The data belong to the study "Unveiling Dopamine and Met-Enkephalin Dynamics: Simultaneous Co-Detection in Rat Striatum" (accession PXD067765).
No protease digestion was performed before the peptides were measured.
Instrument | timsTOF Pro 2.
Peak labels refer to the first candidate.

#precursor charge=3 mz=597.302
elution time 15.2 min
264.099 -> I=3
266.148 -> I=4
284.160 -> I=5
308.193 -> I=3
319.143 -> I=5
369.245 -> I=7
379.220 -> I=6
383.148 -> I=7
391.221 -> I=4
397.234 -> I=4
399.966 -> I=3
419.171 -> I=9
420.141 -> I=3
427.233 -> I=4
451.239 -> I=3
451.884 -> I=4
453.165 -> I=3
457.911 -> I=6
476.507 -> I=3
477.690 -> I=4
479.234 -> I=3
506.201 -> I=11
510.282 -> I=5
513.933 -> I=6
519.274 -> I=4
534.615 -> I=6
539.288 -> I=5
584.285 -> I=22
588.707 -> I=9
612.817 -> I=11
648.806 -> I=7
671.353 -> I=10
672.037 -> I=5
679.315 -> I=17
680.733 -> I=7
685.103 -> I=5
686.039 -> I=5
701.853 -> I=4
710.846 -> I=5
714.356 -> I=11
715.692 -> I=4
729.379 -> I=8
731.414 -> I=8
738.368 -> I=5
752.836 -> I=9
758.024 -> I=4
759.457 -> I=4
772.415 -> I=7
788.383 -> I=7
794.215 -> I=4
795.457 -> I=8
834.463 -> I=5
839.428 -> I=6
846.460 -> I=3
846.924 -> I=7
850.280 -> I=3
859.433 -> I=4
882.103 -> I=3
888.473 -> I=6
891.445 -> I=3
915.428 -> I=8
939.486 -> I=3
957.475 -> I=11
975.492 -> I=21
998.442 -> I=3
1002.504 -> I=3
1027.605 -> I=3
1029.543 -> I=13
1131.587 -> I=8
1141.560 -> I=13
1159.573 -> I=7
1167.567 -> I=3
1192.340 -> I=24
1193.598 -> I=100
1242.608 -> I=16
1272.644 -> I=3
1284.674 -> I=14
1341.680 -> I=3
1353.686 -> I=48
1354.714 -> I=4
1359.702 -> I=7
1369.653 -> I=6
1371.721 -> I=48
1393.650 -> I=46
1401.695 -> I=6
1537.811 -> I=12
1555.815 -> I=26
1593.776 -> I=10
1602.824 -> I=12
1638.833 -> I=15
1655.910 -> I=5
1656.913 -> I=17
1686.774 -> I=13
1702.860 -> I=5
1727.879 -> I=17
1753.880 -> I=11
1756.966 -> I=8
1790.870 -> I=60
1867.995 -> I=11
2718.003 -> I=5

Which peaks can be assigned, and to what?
{"419.171": "y4", "506.201": "y5", "1167.567": "y11", "584.285": "y11++", "648.806": "y12++", "1393.650": "y13", "1593.776": "y15", "846.924": "y16++", "284.160": "b3", "397.234": "b4", "1284.674": "b12", "1371.721": "b13", "1555.815": "b15", "915.428": "y9-H2O", "788.383": "y15-H2O++", "266.148": "b3-H2O", "379.220": "b4-H2O", "839.428": "b8-H2O", "1353.686": "b13-H2O", "1354.714": "b13-NH3", "1537.811": "b15-H2O", "1638.833": "b16-H2O", "369.245": "a4", "391.221": "PHR internal"}

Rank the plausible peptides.
PVSIPEPHRATVSPSTD (99%)

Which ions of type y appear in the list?
y4, y5, y11, y12, y13, y15 and y16.

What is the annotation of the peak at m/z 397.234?
m/z 397.234 corresponds to b4, i.e. the first 4 residues (PVSI), charge 1+.

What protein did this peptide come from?
Microtubule-associated protein 1A (Map1a, P34926), residues 1240 to 1256 (shared; other genes: 2).